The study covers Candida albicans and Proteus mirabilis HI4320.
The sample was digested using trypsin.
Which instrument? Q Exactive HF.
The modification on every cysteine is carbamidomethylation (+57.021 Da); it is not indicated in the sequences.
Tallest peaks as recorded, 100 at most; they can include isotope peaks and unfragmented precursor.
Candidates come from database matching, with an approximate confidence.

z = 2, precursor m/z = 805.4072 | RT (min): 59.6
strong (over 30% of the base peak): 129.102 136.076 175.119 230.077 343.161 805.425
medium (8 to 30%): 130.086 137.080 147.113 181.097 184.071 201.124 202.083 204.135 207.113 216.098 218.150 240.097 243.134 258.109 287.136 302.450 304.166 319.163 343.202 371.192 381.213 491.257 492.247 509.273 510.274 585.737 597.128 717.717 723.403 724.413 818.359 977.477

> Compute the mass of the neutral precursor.
The m/z less the proton mass (1.00728), all multiplied by 2, is 1608.800 Da.

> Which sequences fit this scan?
NDIEQSTVTIQYAK, probability 0.99

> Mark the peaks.
147.11	y1
218.15	y2
381.21	y3
509.27	y4
723.40	y6
230.08	b2
343.16	b3
129.10	y1-H2O
130.09	y1-NH3
201.12	y2-NH3
492.25	y4-NH3
202.08	a2
216.10	internal QS
240.10	internal EQ-H2O
243.13	internal IE
258.11	internal EQ
371.19	internal IEQ
136.08	Y immonium
137.08	Y immonium M+1
510.27	y4 M+1

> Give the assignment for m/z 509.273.
What appears at m/z 509.273 is y4, namely the last 4 residues (QYAK), charge 1+.

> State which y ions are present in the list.
y1, y2, y3, y4 and y6.